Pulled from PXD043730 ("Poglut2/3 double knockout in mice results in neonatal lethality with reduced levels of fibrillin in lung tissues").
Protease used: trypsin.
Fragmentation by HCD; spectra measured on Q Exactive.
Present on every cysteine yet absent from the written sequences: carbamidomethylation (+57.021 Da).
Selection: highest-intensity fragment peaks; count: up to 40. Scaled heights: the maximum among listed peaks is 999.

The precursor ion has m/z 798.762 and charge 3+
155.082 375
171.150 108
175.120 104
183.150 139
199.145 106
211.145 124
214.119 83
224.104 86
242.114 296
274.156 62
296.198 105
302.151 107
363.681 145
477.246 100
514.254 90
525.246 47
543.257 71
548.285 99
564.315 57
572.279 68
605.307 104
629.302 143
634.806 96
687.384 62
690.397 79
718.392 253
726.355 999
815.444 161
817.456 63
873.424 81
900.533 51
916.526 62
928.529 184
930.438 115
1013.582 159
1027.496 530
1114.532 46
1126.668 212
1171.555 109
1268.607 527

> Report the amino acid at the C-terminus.
The residue is arginine (R).

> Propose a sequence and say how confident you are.
VVPLPGPPGAAGLPGSPGFPGPQGDR, 0.99

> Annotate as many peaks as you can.
y_1 175.120, y_5 572.279, y_6 629.302, y_7 726.355, y_7^2+ 363.681, y_8 873.424, y_9 930.438, y_10 1027.496, y_10^2+ 514.254, y_11 1114.532, y_12 1171.555, y_13 1268.607, y_13^2+ 634.806, b_2 199.145, b_3 296.198, b_12 1013.582, b_13 1126.668, a_2 171.150, int(PG) 155.082, int(PL-CO) 183.150, int(PL) 211.145, int(PGS-H2O) 224.104, int(PGS) 242.114, int(PGF) 302.151, int(PGPPGA) 477.246, int(PGSPGF) 543.257

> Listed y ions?
y1, y5, y6, y7, y8, y9, y10, y11, y12 and y13.